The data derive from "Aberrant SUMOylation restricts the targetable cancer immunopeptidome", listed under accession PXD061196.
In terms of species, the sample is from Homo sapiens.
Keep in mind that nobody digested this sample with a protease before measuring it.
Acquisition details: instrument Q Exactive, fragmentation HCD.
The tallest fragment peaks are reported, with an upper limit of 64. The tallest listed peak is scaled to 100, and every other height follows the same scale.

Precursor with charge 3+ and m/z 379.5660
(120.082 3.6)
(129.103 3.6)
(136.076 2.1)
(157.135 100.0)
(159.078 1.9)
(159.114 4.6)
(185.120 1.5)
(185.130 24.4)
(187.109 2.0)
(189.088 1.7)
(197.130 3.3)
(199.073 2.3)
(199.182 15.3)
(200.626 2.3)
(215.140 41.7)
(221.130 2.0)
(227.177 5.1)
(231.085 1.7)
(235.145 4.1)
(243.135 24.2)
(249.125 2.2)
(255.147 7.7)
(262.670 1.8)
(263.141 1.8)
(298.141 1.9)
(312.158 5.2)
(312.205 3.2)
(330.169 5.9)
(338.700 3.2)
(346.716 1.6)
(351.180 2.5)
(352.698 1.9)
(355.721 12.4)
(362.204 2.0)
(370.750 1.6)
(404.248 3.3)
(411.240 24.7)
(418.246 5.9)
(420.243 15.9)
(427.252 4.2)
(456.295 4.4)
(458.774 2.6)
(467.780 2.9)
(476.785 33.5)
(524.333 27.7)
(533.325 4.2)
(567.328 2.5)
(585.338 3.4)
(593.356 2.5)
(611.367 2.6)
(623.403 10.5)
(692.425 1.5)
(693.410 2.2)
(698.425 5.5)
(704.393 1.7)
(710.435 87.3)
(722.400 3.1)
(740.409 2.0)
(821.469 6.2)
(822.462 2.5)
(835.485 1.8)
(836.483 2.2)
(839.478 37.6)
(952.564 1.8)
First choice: ALLESVLRHV
Confidence: 99%
Lower-ranked matches: none found
Modified residues: none | Molecular formula: C51H89N15O14 | Calculated monoisotopic mass: 1135.6713 Da | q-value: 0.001 | Protein match: DENN domain-containing protein 4B (DENND4B, O75064) | Residues: 1391-1400 | Taxon: Homo sapiens | Residues the ladder does not order: L7-R8, H9-V10
Fragment annotation: 157.14 [a2], 159.11 [internal SV-CO], 185.13 [b2], 187.11 [internal SV], 199.18 [internal LL-CO], 215.14 [internal LE-CO], 227.18 [internal LL], 243.14 [internal LE], 255.15 [y2], 262.67 [y4++], 312.16 [internal LES-H2O], 312.21 [y5++], 330.17 [internal LES], 346.72 [y6-H2O++], 355.72 [y6++], 411.24 [y7-H2O++], 420.24 [y7++], 456.30 [internal SVLR], 467.78 [y8-H2O++], 476.79 [y8++], 524.33 [y4], 533.33 [y9++], 623.40 [y5], 692.43 [y6-H2O], 693.41 [y6-NH3], 710.44 [y6], 821.47 [y7-H2O], 839.48 [y7], 952.56 [y8]